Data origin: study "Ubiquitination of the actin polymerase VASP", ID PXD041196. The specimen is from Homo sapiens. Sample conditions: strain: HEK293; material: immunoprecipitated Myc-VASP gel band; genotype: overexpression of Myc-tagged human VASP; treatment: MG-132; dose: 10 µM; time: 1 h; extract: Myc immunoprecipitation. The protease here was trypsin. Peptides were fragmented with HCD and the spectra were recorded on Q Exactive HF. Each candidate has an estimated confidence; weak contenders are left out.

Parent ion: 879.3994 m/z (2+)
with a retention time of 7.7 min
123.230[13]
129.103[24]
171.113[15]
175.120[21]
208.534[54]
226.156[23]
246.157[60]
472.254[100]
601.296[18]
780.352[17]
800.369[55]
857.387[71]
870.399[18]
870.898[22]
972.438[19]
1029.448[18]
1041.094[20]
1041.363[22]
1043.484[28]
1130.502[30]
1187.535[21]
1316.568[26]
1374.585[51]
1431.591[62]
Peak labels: a2 at 171.113; y1 at 175.120; PK internal at 226.156; y2 at 246.157; y4 at 472.254; y5 at 601.296; y13(2+) at 780.352; prec-18(2+) at 870.399; prec-17(2+) at 870.898; y8 at 972.438; y9 at 1043.484; y10 at 1130.502; y11 at 1316.568; y12 at 1431.591
Candidate: TPKDE(+57.02)SANQEEPEAR
Reliability: tentative, 45%
Alternatives: (+57.02)-TPKDESANQEEPEAR [doubtful, 20%]; TPK(+57.02)DESANQEEPEAR [doubtful, 5%]
The site of the modification is ambiguous.
Measured neutral mass: 1756.784 Da